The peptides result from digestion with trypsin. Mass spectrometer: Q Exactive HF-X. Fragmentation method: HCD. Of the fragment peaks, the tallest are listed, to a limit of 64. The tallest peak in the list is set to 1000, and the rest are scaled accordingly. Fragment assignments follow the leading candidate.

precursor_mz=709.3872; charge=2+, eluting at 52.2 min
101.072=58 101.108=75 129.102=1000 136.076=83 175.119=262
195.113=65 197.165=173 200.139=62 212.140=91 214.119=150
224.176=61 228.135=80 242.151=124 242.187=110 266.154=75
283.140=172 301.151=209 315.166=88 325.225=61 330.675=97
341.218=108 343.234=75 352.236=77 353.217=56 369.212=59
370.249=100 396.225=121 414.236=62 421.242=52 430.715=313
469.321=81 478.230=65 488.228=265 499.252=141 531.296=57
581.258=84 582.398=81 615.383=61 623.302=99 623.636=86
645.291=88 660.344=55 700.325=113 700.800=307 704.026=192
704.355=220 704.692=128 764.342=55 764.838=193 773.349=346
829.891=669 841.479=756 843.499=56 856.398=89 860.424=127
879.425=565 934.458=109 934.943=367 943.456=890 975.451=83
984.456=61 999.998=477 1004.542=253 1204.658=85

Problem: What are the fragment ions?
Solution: 343.234 -> y3 +PVK; 615.383 -> y6 +GSK; 841.479 -> y8 +PE; 421.242 -> y8^2+; 1004.542 -> y9 +Y; 1204.658 -> y11 +SL; 214.119 -> b2 +VN; 301.151 -> b3 +S; 414.236 -> b4 +L; 860.424 -> b8; 129.102 -> y1-H2O; 325.225 -> y3-H2O; 283.140 -> b3-H2O; 396.225 -> b4-H2O; 101.108 -> immonium K; 136.076 -> immonium Y

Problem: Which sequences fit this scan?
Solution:
1. VNSLYPEGSKPVK (high, 99%)

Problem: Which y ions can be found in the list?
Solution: y3, y6, y8, y9 and y11.

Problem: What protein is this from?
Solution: Transgelin (Tagln, P37804), residues 66 to 78.

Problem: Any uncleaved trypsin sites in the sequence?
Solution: It has none.

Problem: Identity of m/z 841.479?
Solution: The ion y8 accounts for m/z 841.479: the last 8 residues (PEGSKPVK), charge 1+.